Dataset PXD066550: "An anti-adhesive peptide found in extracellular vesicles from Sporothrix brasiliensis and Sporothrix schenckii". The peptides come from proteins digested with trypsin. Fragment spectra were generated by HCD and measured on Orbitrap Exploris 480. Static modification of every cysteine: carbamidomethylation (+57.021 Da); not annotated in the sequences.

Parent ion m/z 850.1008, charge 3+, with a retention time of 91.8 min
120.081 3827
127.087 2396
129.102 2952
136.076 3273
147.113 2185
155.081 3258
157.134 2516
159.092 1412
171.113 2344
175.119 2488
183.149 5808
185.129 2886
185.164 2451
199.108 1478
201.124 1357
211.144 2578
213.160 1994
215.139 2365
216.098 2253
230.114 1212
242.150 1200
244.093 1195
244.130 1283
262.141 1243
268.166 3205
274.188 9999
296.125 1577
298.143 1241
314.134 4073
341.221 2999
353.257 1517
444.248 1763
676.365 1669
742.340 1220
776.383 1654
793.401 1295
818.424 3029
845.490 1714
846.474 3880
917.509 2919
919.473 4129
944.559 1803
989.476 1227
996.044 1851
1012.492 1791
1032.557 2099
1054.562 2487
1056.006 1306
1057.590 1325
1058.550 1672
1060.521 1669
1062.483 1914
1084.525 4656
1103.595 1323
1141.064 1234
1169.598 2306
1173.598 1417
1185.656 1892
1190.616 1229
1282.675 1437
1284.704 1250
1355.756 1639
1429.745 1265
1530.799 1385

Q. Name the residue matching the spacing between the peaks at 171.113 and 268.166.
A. The separation is 97.053, consistent with proline (P) at residue mass 97.053.

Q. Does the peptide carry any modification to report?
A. No, nothing to report.

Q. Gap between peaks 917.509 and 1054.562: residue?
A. The observed gap, 137.053, agrees with the residue mass of histidine (H), 137.059.

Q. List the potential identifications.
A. IGPLGSGSDYTAFLDHAGITSVDVR
ID confidence: 0.90

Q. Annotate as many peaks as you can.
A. {"Imm-F": 120.081, "Imm-Y": 136.076, "b2": 171.113, "y1": 175.119, "internal AGI": 242.150, "b3": 268.166, "y2": 274.188, "y6": 676.365, "y8": 846.474, "y9": 917.509, "y19^2": 1012.492, "y10": 1054.562, "y20^2": 1056.006, "y21^2": 1084.525, "y22^2": 1141.064, "y11": 1169.598, "y12": 1282.675, "y13": 1429.745}

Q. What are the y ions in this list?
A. y1, y2, y6, y8, y9, y10, y11, y12, y13, y19, y20, y21 and y22.

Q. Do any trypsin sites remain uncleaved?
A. No missed sites.

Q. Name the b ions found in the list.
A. b2 and b3.